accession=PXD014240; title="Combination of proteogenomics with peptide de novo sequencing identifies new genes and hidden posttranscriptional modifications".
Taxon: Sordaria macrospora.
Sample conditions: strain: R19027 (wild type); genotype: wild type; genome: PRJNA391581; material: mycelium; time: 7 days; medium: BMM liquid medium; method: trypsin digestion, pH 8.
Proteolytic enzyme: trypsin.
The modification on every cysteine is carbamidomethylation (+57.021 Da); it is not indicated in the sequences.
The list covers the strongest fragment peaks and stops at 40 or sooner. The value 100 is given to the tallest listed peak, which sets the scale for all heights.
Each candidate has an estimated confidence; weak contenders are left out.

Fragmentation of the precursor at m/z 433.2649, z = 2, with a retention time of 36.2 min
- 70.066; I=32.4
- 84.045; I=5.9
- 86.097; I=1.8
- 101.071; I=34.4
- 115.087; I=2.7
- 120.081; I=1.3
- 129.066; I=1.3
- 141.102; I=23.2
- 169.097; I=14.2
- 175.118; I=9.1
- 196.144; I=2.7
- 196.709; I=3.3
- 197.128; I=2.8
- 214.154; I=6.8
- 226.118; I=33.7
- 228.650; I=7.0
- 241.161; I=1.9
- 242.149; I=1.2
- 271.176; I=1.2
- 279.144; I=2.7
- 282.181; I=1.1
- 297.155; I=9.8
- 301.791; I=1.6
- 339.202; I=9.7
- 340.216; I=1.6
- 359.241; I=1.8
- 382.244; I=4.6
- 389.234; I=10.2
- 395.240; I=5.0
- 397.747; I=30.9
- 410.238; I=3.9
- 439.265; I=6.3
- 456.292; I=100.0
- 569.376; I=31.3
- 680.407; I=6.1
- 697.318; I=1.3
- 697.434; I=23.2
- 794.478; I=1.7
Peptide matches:
1. APQIPALR (99%)
Molecular formula: C39H68N12O10 | Error: -3.3 ppm | Bond coverage: 6 of 7 | Source protein: AMMECR1 domain-containing protein (SMACR_06406, A0A8S8ZHC6) | Order not shown by the fragments: A6-L7
Annotation:
- 70.066; I=32.4 = immonium P
- 84.045; I=5.9 = immonium Q-NH3
- 86.097; I=1.8 = immonium L/I
- 101.071; I=34.4 = immonium Q
- 115.087; I=2.7 = n/a
- 120.081; I=1.3 = n/a
- 129.066; I=1.3 = n/a
- 141.102; I=23.2 = a2
- 169.097; I=14.2 = b2
- 175.118; I=9.1 = y1
- 196.144; I=2.7 = n/a
- 196.709; I=3.3 = n/a
- 197.128; I=2.8 = n/a
- 214.154; I=6.8 = internal QI-CO
- 226.118; I=33.7 = internal PQ
- 228.650; I=7.0 = y4 2+
- 241.161; I=1.9 = n/a
- 242.149; I=1.2 = internal QI
- 271.176; I=1.2 = y2-NH3
- 279.144; I=2.7 = b3-H2O
- 282.181; I=1.1 = internal IPA
- 297.155; I=9.8 = b3
- 301.791; I=1.6 = n/a
- 339.202; I=9.7 = internal PQI
- 340.216; I=1.6 = n/a
- 359.241; I=1.8 = y3
- 382.244; I=4.6 = a4
- 389.234; I=10.2 = y7-NH3 2+
- 395.240; I=5.0 = n/a
- 397.747; I=30.9 = y7 2+
- 410.238; I=3.9 = b4
- 439.265; I=6.3 = y4-NH3
- 456.292; I=100.0 = y4
- 569.376; I=31.3 = y5
- 680.407; I=6.1 = y6-NH3
- 697.318; I=1.3 = n/a
- 697.434; I=23.2 = y6
- 794.478; I=1.7 = n/a